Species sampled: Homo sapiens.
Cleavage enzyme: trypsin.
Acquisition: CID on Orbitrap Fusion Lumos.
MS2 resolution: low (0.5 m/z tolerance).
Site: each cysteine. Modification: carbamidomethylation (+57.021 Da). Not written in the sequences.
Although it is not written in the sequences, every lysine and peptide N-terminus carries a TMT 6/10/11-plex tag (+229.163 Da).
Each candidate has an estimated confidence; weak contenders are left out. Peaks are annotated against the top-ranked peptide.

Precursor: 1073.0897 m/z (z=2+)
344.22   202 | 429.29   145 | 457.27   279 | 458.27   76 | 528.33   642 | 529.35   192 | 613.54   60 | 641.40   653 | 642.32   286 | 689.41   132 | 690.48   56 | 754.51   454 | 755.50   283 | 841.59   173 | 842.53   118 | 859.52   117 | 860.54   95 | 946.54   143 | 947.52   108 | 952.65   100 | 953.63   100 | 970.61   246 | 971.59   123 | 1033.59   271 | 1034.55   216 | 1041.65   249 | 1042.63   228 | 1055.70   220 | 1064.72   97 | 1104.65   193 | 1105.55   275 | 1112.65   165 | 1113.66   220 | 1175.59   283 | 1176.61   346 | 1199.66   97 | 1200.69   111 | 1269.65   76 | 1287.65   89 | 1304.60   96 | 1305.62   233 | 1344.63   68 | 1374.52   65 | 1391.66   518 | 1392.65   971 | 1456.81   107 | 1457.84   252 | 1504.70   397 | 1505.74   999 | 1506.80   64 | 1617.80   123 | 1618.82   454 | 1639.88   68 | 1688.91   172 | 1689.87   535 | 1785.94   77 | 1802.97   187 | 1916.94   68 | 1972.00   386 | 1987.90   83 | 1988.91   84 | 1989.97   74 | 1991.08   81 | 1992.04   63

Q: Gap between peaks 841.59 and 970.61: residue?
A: The gap is 129.02, which matches glutamate (E), residue mass 129.04.

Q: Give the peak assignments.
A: 344.22 is b1, 429.29 is a2, 457.27 is b2, 458.27 is b2 M+1, 528.33 is b3, 529.35 is b3 M+1, 613.54 is a4, 641.40 is b4, 642.32 is b4 M+1, 689.41 is y6, 690.48 is y6 M+1, 754.51 is b5, 755.50 is b5 M+1, 841.59 is b6, 842.53 is b6 M+1, 859.52 is y8, 946.54 is y9, 947.52 is y9 M+1, 952.65 is b7-H2O, 970.61 is b7, 971.59 is b7 M+1, 1033.59 is y10, 1034.55 is y10 M+1, 1041.65 is b8, 1104.65 is y11, 1112.65 is b9, 1175.59 is y12, 1199.66 is b10, 1269.65 is b11-NH3, 1287.65 is y13-NH3, 1304.60 is y13, 1374.52 is y14-NH3, 1391.66 is y14, 1456.81 is b13, 1504.70 is y15, 1617.80 is y16, 1639.88 is b15-NH3, 1688.91 is y17

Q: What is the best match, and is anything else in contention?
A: NIAIISEAASSGISLQADR (prob. 0.99)

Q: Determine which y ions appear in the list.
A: y6, y8, y9, y10, y11, y12, y13, y14, y15, y16 and y17.

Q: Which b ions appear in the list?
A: b1, b2, b3, b4, b5, b6, b7, b8, b9, b10 and b13.

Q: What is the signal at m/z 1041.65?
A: The peak at m/z 1041.65 is the ion b8, which here means the first 8 residues (NIAIISEA), charge 1+.